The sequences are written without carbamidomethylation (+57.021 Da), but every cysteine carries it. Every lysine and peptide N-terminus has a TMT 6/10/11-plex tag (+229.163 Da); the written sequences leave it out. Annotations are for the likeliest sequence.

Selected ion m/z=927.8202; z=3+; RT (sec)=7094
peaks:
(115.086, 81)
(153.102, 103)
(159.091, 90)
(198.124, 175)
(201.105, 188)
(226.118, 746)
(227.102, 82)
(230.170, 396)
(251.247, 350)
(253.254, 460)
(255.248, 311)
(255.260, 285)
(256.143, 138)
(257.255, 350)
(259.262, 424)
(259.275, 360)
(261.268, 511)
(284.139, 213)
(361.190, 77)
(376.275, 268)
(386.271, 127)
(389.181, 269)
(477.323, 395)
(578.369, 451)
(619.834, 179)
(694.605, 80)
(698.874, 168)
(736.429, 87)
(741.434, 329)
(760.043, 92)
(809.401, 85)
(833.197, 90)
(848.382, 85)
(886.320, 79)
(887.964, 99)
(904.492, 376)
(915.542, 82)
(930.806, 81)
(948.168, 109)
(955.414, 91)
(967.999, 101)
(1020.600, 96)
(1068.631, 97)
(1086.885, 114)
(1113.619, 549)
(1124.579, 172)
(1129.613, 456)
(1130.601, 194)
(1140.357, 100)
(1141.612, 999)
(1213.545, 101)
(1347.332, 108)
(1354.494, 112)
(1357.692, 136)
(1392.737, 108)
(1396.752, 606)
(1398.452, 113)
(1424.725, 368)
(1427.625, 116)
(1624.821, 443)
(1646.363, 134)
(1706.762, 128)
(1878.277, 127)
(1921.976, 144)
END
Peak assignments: 376.275 (y1 +K); 477.323 (y2 +T); 578.369 (y3 +T); 741.434 (y4 +Y); 904.492 (y5 +Y); 1129.613 (y7 +PQ); 1357.692 (y9 +PM); 386.271 (b1 +R); 1141.612 (b9); 619.834 (b10^2 +P); 1424.725 (b11 +W); 736.429 (b5-17); 1124.579 (b9-17); 1113.619 (a9); 1396.752 (a11); 389.181 (int PQY); 159.091 (imm(W)); 230.170 (whole tag)
Potential peptides:
* RAPQATTGEPWPMPQYYTTK | firm, 99%
Calculated monoisotopic mass: 2780.4362 Da
Precursor mass error: +0.9 ppm
Backbone bonds with an ion: 10 of 19
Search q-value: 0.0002
Precursor neutral mass: 2780.439 Da
Residues whose order the peaks leave open: A2-E9, P12-M13, P14-Q15

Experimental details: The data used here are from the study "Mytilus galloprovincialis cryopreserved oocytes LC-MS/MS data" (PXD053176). Taxon: Mytilus galloprovincialis. Conditions of this sample: material: oocytes; multiplexed conditions: seawater control, DMSO 1.5 M, ethylene glycol 1.5 M, each cryoprotectant with flash freezing or monitored slow freezing; fraction: 6. Digested with trypsin. Spectra were acquired on LTQ Orbitrap Elite.